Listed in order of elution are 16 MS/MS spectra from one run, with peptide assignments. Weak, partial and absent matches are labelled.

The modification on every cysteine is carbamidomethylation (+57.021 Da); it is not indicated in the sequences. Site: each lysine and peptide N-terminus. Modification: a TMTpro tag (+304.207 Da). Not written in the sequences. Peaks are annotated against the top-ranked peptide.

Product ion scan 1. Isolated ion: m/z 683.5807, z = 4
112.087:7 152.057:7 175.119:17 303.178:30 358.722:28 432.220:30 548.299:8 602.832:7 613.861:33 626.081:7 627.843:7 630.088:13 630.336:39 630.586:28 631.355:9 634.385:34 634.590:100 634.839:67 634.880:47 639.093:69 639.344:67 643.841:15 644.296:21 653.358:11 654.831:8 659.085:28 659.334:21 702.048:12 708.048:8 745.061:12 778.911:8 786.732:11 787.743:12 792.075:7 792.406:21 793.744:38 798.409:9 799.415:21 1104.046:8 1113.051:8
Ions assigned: imm. R-NH3 = 112.09 | y1 = 175.12 | y2 = 303.18 | b4-H3PO4²⁺ = 358.72 | y3 = 432.22 | y7²⁺ = 602.83 | y5 = 644.30 | y8²⁺ = 653.36 | precursor-H3PO4⁴⁺ = 659.09 | precursor-H3PO4⁴⁺ iso1 = 659.33 | y10²⁺ = 778.91
Ranked matches: {"RSVS(+79.97)HGS(+79.97)NHTQKPDEQR": 0.60, "RS(+79.97)VSHGS(+79.97)NHTQKPDEQR": 0.30}
The fragments leave the site open.

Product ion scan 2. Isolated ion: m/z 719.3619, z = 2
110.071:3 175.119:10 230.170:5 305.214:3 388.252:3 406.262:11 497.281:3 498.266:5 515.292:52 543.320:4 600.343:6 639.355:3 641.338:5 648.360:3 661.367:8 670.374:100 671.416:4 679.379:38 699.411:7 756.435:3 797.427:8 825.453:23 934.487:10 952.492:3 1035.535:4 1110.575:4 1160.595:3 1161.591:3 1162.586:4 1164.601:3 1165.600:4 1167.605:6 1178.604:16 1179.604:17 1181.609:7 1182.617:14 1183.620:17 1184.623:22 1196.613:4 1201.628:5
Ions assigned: imm. H = 110.07 | y1 = 175.12 | whole tag = 305.21 | b1 = 406.26 | y5-H2O = 497.28 | y5-NH3 = 498.27 | y5 = 515.29 | b2 = 543.32 | b3 = 600.34 | y7-H3PO4 = 641.34 | precursor-H3PO4²⁺ = 670.37 | a4 = 671.42 | b4 = 699.41 | b5 = 756.44 | y9-H3PO4 = 797.43 | b6-H3PO4 = 825.45 | y10-H3PO4 = 934.49
Ranked matches: {"THGVGS(+79.97)PGSVR": 0.99}
Precursor mass error: -0.4 ppm

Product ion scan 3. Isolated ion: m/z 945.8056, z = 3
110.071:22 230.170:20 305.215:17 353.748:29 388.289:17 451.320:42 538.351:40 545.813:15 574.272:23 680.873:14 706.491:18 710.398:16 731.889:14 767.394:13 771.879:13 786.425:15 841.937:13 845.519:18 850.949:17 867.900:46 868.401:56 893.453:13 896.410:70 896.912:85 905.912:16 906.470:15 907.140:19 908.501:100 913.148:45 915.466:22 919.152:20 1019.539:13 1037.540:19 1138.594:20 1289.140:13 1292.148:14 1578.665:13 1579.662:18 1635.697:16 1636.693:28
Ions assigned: imm. H = 110.07 | whole tag = 305.22 | y1 = 451.32 | y2 = 538.35 | y4 = 710.40 | b11-H3PO4²⁺ = 731.89 | b11-H2O²⁺ = 771.88 | b5-H3PO4 = 845.52 | b13-H3PO4²⁺ = 850.95 | y6 = 908.50 | precursor-H3PO4³⁺ = 913.15 | b14-H3PO4²⁺ = 915.47 | y7-H2O = 1019.54 | y7 = 1037.54 | y8 = 1138.59
Ranked matches: {"LTRTS(+79.97)GETTQTHTEPTGDSK": 0.30, "LT(+79.97)RTSGETTQTHTEPTGDSK": 0.10, "LTRTSGETTQT(+79.97)HTEPTGDSK": 0.10, "LTRTSGET(+79.97)TQTHTEPTGDSK": 0.10}
The fragments leave the site open.

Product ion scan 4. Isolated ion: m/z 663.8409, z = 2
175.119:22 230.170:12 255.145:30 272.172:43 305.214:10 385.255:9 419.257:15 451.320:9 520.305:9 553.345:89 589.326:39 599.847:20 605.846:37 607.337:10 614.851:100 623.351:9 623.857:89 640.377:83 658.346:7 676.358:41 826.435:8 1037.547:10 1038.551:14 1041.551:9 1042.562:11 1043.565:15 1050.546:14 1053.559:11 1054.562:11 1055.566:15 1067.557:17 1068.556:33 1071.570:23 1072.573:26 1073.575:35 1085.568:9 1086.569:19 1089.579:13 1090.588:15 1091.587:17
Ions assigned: y1 = 175.12 | y2-NH3 = 255.15 | y2 = 272.17 | whole tag = 305.21 | y3 = 385.26 | b1 = 419.26 | b2 = 520.31 | y5 = 553.35 | b3-H3PO4 = 589.33 | precursor-H3PO4²⁺ = 614.85 | y6-NH3 = 623.35 | y6 = 640.38 | b4-H3PO4 = 676.36
Ranked matches: {"NTS(+79.97)SPALPR": 0.50, "NTSS(+79.97)PALPR": 0.50}
The fragments leave the site open.

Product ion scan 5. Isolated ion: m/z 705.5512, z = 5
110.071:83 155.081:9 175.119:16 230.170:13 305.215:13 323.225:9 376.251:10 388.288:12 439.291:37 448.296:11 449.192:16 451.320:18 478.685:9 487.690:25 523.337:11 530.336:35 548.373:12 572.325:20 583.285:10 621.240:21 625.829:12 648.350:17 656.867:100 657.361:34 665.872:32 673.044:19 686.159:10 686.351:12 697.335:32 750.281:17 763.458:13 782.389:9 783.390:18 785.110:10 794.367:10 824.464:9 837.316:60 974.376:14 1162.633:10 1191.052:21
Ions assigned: imm. H = 110.07 | internal-PG = 155.08 | y1 = 175.12 | whole tag = 305.22 | b1 = 376.25 | b3-H3PO4²⁺ = 439.29 | y3 = 449.19 | y8-H2O²⁺ = 478.69 | y8²⁺ = 487.69 | b5-H3PO4²⁺ = 523.34 | b5²⁺ = 572.33 | y5 = 621.24 | y6 = 750.28 | y23³⁺ = 794.37 | y7 = 837.32 | y8 = 974.38 | y23²⁺ = 1191.05
Ranked matches: {"AKS(+79.97)PAPGLASGDRPPSVSSVHSEGDCNR": 0.90}
Precursor mass error: +0.7 ppm

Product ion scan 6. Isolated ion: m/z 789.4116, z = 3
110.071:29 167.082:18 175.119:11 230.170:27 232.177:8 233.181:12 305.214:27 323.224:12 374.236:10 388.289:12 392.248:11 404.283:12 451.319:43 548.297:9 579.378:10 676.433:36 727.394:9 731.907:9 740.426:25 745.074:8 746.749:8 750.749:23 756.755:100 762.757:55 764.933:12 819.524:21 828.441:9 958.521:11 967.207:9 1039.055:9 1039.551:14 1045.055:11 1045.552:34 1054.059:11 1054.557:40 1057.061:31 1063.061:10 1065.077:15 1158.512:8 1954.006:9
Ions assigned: whole tag = 305.21 | b1 = 392.25 | y1 = 451.32 | b3-H3PO4 = 548.30 | precursor-H3PO4³⁺ = 756.76 | y11-H2O²⁺ = 764.93 | y5 = 819.52
Ranked matches: {"SSS(+79.97)SSQESLNRPLSAK": 0.35, "SS(+79.97)SSSQESLNRPLSAK": 0.25, "SSSS(+79.97)SQESLNRPLSAK": 0.10, "SSSSS(+79.97)QESLNRPLSAK": 0.10}
The fragments leave the site open.

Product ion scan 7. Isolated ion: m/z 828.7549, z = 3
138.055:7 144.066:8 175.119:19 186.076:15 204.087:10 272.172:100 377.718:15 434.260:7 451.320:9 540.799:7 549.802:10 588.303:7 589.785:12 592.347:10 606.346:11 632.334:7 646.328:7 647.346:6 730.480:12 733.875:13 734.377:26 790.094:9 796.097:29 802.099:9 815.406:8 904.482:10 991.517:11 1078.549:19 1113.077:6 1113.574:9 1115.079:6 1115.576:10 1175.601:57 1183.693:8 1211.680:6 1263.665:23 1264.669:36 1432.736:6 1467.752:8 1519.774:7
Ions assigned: y1 = 175.12 | b4-H3PO4²⁺ = 377.72 | b5-H3PO4²⁺ = 434.26 | b8-H3PO4²⁺ = 549.80 | y12²⁺ = 588.30 | b8-H2O²⁺ = 589.79 | b9-H3PO4²⁺ = 606.35 | b9-H2O²⁺ = 646.33 | y6 = 647.35 | precursor-H3PO4³⁺ = 796.10 | y9 = 904.48 | y10 = 991.52 | y11 = 1078.55 | y12 = 1175.60 | b9-H3PO4 = 1211.68 | y15 = 1432.74 | y16 = 1519.77
Ranked matches: {"HRSS(+79.97)ISGSLPSSGSLQAVSSR": 0.55, "HRS(+79.97)SISGSLPSSGSLQAVSSR": 0.40}
The fragments leave the site open.

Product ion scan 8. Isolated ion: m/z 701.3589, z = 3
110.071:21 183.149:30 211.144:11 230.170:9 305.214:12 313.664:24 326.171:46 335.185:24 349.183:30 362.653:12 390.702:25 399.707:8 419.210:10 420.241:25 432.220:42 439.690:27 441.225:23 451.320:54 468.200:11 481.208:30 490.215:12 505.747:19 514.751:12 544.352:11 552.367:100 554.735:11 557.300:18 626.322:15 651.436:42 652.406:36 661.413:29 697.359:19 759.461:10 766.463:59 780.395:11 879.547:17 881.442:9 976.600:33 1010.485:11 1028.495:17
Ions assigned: imm. H = 110.07 | internal-PL-CO = 183.15 | internal-PL = 211.14 | whole tag = 305.21 | b3-H3PO4²⁺ = 313.66 | internal-PLD = 326.17 | b4-H3PO4²⁺ = 349.18 | b3²⁺ = 362.65 | b5-H3PO4²⁺ = 399.71 | b1 = 420.24 | b5-H2O²⁺ = 439.69 | y1 = 451.32 | b6-H2O²⁺ = 490.22 | b7-H3PO4²⁺ = 514.75 | y2 = 552.37 | b7-H2O²⁺ = 554.74 | b2 = 557.30 | b3-H3PO4 = 626.32 | y3 = 651.44 | b4-H3PO4 = 697.36 | y4 = 766.46 | y5 = 879.55 | y6 = 976.60 | b7-H3PO4 = 1028.50
Ranked matches: {"DHS(+79.97)ATTEPLDVTK": 0.99}
Precursor mass error: -1.9 ppm

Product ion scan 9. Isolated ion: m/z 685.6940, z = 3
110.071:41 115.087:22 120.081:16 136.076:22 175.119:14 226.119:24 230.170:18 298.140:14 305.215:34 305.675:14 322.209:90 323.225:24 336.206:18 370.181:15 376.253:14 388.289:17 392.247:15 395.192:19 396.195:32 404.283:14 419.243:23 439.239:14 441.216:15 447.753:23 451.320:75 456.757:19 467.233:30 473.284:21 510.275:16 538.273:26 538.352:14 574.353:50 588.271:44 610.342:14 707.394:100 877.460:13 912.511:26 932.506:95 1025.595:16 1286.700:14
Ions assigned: imm. H = 110.07 | y1 = 175.12 | whole tag = 305.22 | y6²⁺ = 305.68 | b1 = 392.25 | y5 = 473.28 | b3-H3PO4 = 574.35 | y6 = 610.34 | y7 = 707.39 | b7-H3PO4 = 912.51 | y9 = 932.51 | b8-H3PO4 = 1025.60 | y13 = 1286.70
Ranked matches: {"SIS(+79.97)PPSGLPQPHGGALR": 0.98}
Precursor mass error: -1.6 ppm

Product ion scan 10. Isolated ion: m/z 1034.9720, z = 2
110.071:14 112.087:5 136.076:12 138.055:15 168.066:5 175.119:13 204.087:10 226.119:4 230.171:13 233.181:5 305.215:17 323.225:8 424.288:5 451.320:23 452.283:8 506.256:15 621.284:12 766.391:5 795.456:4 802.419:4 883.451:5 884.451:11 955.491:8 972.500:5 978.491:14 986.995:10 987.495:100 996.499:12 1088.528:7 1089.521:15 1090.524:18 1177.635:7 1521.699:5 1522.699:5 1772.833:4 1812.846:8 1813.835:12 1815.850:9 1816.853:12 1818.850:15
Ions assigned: imm. R-NH3 = 112.09 | y1 = 175.12 | whole tag = 305.22 | a1 = 424.29 | b1 = 452.28 | y4 = 506.26 | y5 = 621.28 | b6 = 883.45 | y10-H3PO4 = 1088.53
Ranked matches: {"FGSTADALVS(+79.97)DDETTR": 0.90}
Precursor mass error: -1.4 ppm

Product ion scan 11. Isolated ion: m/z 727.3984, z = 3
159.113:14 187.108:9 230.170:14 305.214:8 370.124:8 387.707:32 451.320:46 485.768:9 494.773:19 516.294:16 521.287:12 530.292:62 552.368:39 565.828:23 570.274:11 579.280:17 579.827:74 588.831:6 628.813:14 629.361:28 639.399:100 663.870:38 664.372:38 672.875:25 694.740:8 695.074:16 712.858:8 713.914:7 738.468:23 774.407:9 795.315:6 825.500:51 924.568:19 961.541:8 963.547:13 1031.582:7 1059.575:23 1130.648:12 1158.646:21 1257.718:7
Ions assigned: internal-VS-CO = 159.11 | internal-VS = 187.11 | whole tag = 305.21 | b4-H3PO4²⁺ = 387.71 | y1 = 451.32 | b6-H3PO4²⁺ = 494.77 | b7-H3PO4²⁺ = 530.29 | y2 = 552.37 | b7-H2O²⁺ = 570.27 | b7²⁺ = 579.28 | b8-H3PO4²⁺ = 579.83 | b8²⁺ = 628.81 | b9-H3PO4²⁺ = 629.36 | y3 = 639.40 | b10-H3PO4²⁺ = 672.88 | precursor-H3PO4³⁺ = 694.74 | precursor-H3PO4³⁺ iso1 = 695.07 | b10-H2O²⁺ = 712.86 | y4 = 738.47 | b4-H3PO4 = 774.41 | y5 = 825.50 | y6 = 924.57 | b7-H3PO4 = 1059.58 | b8-H3PO4 = 1158.65 | b9-H3PO4 = 1257.72
Ranked matches: {"S(+79.97)REDLTAVVSVSTK": 0.95}
Precursor mass error: -0.6 ppm

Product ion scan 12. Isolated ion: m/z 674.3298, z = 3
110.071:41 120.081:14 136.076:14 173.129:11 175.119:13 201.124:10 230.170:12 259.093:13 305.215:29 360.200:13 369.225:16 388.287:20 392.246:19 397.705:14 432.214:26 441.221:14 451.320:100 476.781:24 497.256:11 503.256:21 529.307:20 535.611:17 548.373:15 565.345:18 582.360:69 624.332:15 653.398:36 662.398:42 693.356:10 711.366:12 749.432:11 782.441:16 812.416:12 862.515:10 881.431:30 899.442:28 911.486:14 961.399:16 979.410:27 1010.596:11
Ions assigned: imm. Y = 136.08 | internal-SI-CO = 173.13 | internal-SI = 201.12 | internal-EE = 259.09 | whole tag = 305.22 | b1 = 392.25 | y1 = 451.32 | y2 = 582.36 | b3-H3PO4 = 624.33 | y3 = 653.40 | b4-H3PO4 = 711.37 | y4 = 782.44 | b5-H3PO4 = 812.42 | b6-H3PO4 = 899.44 | y5 = 911.49 | b6-H2O = 979.41
Ranked matches: {"SYS(+79.97)STSIEEAMK": 0.70, "SYSS(+79.97)TSIEEAMK": 0.20}
The fragments leave the site open.

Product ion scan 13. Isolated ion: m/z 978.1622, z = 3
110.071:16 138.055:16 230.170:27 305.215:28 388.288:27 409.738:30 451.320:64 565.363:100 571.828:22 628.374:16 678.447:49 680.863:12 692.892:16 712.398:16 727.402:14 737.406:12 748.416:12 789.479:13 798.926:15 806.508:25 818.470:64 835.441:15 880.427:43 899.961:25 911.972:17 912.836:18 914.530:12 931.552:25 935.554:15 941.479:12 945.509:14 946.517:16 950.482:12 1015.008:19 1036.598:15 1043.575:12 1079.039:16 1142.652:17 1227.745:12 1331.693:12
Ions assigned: whole tag = 305.22 | b4²⁺ = 409.74 | y1 = 451.32 | y2 = 565.36 | b7²⁺ = 571.83 | b8²⁺ = 628.37 | y3 = 678.45 | b9²⁺ = 692.89 | b10-H3PO4²⁺ = 727.40 | y4-NH3 = 789.48 | y4 = 806.51 | b4 = 818.47 | b12-H3PO4²⁺ = 835.44 | b13-H3PO4²⁺ = 899.96 | b5-NH3 = 914.53 | b5 = 931.55 | y5 = 935.55 | precursor-H3PO4³⁺ = 945.51 | b14-H3PO4²⁺ = 950.48 | b15-H3PO4²⁺ = 1015.01 | y6 = 1036.60 | b16-H3PO4²⁺ = 1079.04 | b7 = 1142.65
Ranked matches: {"IREDLPNLES(+79.97)SEETEQINK": 0.90, "IREDLPNLESS(+79.97)EETEQINK": 0.10}
The fragments leave the site open.
Precursor mass error: -2.6 ppm

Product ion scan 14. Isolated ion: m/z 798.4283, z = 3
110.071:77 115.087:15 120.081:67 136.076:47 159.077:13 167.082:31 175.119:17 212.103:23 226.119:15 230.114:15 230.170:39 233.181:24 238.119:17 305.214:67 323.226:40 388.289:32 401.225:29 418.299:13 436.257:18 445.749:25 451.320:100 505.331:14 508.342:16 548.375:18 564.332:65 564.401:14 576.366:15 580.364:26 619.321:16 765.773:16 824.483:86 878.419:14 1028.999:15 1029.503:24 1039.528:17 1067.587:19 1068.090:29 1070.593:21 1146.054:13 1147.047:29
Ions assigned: imm. F = 120.08 | whole tag = 305.21 | b1 = 436.26 | y1 = 451.32 | y2 = 580.36 | b3-H3PO4 = 619.32 | precursor-H3PO4³⁺ = 765.77 | y4 = 824.48 | b7-H3PO4 = 1039.53
Ranked matches: {"MNS(+79.97)SFSVKPFEK": 0.80, "MNSS(+79.97)FSVKPFEK": 0.15, "MNSSFS(+79.97)VKPFEK": 0.05}
The fragments leave the site open.

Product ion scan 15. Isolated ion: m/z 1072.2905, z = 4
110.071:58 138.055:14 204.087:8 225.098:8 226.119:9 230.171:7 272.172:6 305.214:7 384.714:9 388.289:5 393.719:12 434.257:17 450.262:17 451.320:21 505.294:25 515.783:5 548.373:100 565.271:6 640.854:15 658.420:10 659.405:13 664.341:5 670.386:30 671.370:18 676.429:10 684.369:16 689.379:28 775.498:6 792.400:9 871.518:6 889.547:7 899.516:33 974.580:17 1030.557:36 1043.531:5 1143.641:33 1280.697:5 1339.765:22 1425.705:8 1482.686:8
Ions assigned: imm. H = 110.07 | internal-HS = 225.10 | internal-PQ = 226.12 | whole tag = 305.21 | b1 = 434.26 | y1 = 451.32 | b2 = 505.29 | y2 = 548.37 | internal-PPQQN = 565.27 | b9²⁺ = 640.85 | y3-H2O = 658.42 | y3-NH3 = 659.41 | internal-PPQQNV = 664.34 | y9²⁺ = 670.39 | b4-H2O = 671.37 | y3 = 676.43 | b10²⁺ = 684.37 | b4 = 689.38 | y4 = 775.50 | a6 = 871.52 | y5 = 889.55 | b6 = 899.52 | b7 = 1030.56 | b16²⁺ = 1043.53 | b8 = 1143.64 | b9 = 1280.70 | y9 = 1339.77
Ranked matches: {"EAPSPLMIHSPQMSQFQSLTHQS(+79.97)PPQQNVQPK": 0.60, "EAPSPLMIHSPQMSQFQS(+79.97)LTHQSPPQQNVQPK": 0.15, "EAPSPLMIHSPQMSQFQSLT(+79.97)HQSPPQQNVQPK": 0.05, "EAPSPLMIHSPQMS(+79.97)QFQSLTHQSPPQQNVQPK": 0.05}
The fragments leave the site open.

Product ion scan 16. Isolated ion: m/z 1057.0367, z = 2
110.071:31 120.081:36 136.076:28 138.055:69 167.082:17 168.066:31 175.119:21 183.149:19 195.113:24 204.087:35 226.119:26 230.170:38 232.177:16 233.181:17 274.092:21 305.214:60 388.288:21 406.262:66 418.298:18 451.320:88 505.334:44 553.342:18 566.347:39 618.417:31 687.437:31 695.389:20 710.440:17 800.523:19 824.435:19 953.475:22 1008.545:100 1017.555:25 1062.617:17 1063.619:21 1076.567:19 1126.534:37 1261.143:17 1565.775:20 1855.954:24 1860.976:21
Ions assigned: imm. F = 120.08 | whole tag = 305.21 | b1 = 406.26 | y1 = 451.32 | b2 = 505.33 | y2 = 566.35 | b3 = 618.42 | b4-H3PO4 = 687.44 | y3 = 695.39 | b5-H3PO4 = 800.52 | y4 = 824.44 | y5 = 953.48 | b7-H3PO4 = 1062.62 | b7-H3PO4 iso1 = 1063.62
Ranked matches: {"TVLS(+79.97)LFDEEEDK": 0.99}
Precursor mass error: +3.0 ppm

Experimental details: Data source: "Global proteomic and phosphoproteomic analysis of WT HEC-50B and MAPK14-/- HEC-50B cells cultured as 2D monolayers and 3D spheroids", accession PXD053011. The analysed material came from Homo sapiens. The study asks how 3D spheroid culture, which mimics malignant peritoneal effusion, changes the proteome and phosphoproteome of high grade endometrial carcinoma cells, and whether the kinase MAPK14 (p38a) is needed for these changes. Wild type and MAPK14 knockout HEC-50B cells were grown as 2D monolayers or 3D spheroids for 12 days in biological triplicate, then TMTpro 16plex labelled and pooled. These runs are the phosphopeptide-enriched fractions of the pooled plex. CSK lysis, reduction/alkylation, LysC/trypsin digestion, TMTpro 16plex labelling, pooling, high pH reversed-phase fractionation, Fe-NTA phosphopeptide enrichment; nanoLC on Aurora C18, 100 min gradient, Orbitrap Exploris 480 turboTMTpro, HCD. Sample details: strain: HEC-50B; material: cells; time: 12 days culture; extract: phosphopeptides (Fe-NTA enrichment); mixed conditions: wild type and MAPK14 knockout, 2D monolayer and 3D spheroid; fraction: 2. The protease used was trypsin. How were the spectra acquired? On Orbitrap Exploris 480, using HCD.